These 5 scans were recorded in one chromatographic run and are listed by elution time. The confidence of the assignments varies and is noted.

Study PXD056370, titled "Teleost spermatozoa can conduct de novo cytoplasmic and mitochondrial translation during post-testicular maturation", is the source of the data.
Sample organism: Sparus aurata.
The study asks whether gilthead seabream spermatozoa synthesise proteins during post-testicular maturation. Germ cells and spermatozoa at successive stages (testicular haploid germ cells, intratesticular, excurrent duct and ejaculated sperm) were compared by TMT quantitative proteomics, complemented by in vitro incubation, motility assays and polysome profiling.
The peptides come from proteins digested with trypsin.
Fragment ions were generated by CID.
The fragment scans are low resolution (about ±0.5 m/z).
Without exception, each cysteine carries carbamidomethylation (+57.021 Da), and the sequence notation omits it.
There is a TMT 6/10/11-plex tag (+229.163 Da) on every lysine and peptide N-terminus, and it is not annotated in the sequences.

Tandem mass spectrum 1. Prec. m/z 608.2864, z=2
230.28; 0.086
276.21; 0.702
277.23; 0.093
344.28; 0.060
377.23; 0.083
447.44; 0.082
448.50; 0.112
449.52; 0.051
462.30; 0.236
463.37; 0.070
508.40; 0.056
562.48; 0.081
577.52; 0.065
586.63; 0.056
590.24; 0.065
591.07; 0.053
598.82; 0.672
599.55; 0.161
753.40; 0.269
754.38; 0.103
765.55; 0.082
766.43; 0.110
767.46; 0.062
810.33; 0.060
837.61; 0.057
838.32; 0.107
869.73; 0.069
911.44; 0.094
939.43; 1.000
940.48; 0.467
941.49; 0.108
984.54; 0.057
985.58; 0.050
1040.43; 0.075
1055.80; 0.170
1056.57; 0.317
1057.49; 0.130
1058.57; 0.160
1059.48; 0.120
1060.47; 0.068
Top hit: FCSEGETR at M+1 (confident, 99%)
Source protein: Outer dynein arm docking complex subunit 2 (ODAD2, A0A671YSG6)
Fragment annotation: y2 276.21, y4 462.30, y7 838.32, b1 377.23, b4 753.40, b5 810.33, b6 939.43, b7 1040.43, a6 911.44, parent-H2O++ 598.82, parent-NH3++ 599.55, y4 13C 463.37, b4 13C 754.38, b6 13C 940.48

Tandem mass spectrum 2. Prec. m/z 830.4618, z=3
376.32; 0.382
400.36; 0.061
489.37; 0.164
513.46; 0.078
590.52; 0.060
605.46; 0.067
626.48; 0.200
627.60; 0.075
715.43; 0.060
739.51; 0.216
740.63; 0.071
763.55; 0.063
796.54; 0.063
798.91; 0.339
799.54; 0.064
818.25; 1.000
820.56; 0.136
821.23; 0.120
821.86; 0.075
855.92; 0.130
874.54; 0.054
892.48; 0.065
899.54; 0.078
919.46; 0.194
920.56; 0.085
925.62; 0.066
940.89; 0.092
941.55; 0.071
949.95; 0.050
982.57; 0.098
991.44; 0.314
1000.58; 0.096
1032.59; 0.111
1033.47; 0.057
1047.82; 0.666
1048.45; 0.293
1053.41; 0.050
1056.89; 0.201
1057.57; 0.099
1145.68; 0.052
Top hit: TAAELLQNQAQQAGGSTTLK at M+1 (fairly confident, 90%)
Source protein: NFKB repressing factor (NKRF, A0A671X553)
Fragment annotation: y1 376.32, y2 489.37, y3 590.52, y7 892.48, b5 715.43, b12++ 763.55, b13++ 798.91, b15++ 855.92, b16++ 899.54, b17++ 949.95, b18++ 1000.58, b19++ 1056.89, y7-H2O 874.54, b10-H2O++ 626.48, b17-H2O++ 940.89, b18-H2O++ 991.44

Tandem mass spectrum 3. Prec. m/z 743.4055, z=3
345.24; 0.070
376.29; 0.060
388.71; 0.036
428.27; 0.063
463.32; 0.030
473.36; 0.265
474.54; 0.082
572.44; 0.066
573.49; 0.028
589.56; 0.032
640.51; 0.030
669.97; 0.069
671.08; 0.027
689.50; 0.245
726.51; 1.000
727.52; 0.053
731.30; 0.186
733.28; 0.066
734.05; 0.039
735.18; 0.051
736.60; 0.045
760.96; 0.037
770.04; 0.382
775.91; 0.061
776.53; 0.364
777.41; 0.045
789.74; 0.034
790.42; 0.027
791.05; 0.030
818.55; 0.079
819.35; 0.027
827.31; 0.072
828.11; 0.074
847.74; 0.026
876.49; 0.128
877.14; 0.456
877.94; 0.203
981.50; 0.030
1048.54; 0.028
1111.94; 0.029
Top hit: VVPNGWVQGGDISPESK at M+1 (fairly confident, 90%)
Source protein: Peptidylprolyl isomerase (cyclophilin)-like 6 (PPIL6, A0A671V4T7)
Fragment annotation: y1 376.29, y2 463.32, y4 689.50, y4++ 345.24, y5 776.53, b2 428.27, b7 981.50, b11++ 669.97, b12++ 726.51, b13++ 770.04, b14++ 818.55, b13-H2O++ 760.96, y5 13C 777.41

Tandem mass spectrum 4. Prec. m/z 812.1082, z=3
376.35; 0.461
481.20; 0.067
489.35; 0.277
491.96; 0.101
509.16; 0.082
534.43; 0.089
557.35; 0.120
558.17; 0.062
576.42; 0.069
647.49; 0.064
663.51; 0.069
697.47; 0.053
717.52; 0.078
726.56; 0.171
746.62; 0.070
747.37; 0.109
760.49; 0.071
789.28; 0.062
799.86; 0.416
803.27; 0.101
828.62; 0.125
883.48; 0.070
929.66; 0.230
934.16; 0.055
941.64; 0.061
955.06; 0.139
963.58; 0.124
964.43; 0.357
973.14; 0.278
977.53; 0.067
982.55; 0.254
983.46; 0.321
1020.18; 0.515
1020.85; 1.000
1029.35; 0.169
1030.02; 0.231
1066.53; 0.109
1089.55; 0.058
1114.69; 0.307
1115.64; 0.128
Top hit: QSPIDIVPNEAVYDSSLK at M+1 (leaning, 65%); else QSPIDIVPN(+0.98)EAVYDSSLK (doubtful, 20%); else none of these (doubtful, 15%)
Source protein: Carbonic anhydrase (cahz, A0A671VMP8)
Fragment annotation for the first candidate: y1 376.35, y2 489.35, y3 576.42, y4 663.51, y6 941.64, y11++ 726.56, b6 883.48, b7 982.55, b7++ 491.96, b11++ 697.47, b12++ 747.37, b13++ 828.62, b15++ 929.66, b16++ 973.14, y5-H2O 760.49, y11-H2O++ 717.52, b17-H2O++ 1020.85, b16-H2O++ or b7-H2O 964.43, b17++ or y17-H2O++ 1029.35

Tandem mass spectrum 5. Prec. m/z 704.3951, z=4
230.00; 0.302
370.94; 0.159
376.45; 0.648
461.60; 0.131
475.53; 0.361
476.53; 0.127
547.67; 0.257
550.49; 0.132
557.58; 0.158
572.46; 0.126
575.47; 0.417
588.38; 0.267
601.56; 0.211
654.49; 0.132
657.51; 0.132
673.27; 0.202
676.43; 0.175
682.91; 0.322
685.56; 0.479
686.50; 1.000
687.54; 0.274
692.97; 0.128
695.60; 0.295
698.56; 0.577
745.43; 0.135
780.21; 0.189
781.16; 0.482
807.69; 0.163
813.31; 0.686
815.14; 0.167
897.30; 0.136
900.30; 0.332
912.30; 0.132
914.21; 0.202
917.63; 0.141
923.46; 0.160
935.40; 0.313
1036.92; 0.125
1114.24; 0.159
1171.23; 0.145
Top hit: NAIEDGSVVSGAGALEVAVADALVK at M+1 (fairly confident, 85%); else none of these (doubtful, 15%)
Source protein: Chaperonin containing TCP1, subunit 6A (zeta 1) (CCT6B, A0A671X5C7)
Fragment annotation: y1 376.45, y2 475.53, y3 588.38, b4 657.51, b10++ 601.56, b18++ 935.40, y17++ or b17++ 900.30, y2 13C 476.53